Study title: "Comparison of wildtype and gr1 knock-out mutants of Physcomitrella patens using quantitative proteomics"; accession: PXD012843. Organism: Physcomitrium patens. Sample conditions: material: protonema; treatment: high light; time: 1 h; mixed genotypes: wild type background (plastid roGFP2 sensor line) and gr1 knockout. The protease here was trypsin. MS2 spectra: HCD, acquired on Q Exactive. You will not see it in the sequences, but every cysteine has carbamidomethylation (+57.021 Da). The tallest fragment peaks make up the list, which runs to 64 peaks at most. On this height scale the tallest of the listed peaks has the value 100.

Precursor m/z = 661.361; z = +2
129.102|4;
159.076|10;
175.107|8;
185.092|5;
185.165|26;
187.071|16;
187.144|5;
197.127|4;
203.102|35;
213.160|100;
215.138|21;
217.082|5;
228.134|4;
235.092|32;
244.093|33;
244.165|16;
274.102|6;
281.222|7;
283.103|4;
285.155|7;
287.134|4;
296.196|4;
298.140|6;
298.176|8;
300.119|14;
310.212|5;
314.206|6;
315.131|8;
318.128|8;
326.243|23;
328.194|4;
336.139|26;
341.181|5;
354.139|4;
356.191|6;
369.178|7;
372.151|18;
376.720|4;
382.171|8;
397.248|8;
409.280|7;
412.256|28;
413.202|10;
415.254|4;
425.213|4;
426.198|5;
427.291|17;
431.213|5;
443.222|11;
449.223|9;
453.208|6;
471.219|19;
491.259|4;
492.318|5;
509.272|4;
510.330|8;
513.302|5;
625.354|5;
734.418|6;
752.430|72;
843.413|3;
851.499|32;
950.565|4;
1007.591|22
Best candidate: DAGAGVVPAATPAPK
Match confidence: 99%
Mods: none
Molecular formula: C58H96N16O19
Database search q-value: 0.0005
Cleavage: one end was not made by the enzyme
Residues whose order the peaks leave open: D1-A2, P12-A13, P14-K15
Peaks accounted for: y1-H2O at 129.102, a2 at 159.076, b2 at 187.071, int. AGV at 228.134, b3 at 244.093, y2 at 244.165, int. GAGV at 285.155, a4 at 287.134, int. VVP at 296.196, y3-NH3 at 298.176, b4 at 315.131, y7++ at 328.194, int. PAAT at 341.181, b5-H2O at 354.139, b5 at 372.151, y8++ at 376.720, y4 at 412.256, a6 at 443.222, b6-H2O at 453.208, b6 at 471.219, int. PAATPA at 509.272, y5 at 513.302, y8-H2O at 734.418, y8 at 752.430, y9 at 851.499, y10 at 950.565, y11 at 1007.591